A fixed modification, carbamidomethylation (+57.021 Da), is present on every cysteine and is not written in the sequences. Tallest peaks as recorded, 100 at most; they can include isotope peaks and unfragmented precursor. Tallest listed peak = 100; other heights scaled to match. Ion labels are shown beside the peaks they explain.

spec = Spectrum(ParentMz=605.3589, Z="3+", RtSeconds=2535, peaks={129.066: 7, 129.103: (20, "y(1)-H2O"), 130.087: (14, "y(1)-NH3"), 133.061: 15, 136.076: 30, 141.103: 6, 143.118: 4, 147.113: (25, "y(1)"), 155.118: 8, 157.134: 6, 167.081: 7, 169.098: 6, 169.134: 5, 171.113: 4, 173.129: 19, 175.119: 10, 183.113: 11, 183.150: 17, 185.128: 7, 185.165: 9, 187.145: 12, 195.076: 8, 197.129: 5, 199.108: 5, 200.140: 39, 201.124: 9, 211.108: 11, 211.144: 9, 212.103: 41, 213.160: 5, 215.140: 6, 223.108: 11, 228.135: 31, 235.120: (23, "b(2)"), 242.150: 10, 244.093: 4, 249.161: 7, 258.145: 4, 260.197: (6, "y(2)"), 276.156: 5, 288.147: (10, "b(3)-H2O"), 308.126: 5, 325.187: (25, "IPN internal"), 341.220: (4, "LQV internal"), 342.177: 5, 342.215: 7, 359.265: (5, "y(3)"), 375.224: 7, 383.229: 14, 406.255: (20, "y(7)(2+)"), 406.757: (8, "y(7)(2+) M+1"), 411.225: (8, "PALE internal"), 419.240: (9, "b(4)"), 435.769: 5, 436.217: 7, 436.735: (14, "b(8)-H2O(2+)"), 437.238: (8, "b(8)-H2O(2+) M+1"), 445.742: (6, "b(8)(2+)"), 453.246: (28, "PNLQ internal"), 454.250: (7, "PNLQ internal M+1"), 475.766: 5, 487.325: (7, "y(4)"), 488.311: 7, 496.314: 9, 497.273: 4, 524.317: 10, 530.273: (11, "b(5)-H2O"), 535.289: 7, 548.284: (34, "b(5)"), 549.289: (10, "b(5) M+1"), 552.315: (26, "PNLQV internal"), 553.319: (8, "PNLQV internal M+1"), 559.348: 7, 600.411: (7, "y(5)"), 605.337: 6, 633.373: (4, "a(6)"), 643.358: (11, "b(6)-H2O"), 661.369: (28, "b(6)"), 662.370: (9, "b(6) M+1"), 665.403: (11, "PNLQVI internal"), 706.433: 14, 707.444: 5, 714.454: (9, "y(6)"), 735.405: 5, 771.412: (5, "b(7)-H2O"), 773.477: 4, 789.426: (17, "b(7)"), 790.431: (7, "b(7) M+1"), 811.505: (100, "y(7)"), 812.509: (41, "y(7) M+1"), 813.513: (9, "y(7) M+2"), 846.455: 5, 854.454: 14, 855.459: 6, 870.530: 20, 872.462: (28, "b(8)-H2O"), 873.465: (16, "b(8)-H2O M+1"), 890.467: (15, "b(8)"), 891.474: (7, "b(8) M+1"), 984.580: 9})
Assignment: HPALELQTIPNLQVIK
Confidence in the match: near certain
Lower-ranked matches: nothing close
PTMs: none | Molecular formula: C83H140N22O23 | Calculated monoisotopic mass: 1813.0462 Da | Precursor error: +4.8 ppm | Backbone bonds with an ion: 13 of 15 | Residues the ladder does not order: H1-P2, A3-L4

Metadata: Cleaved with trypsin. The spectra were recorded on Q Exactive HF.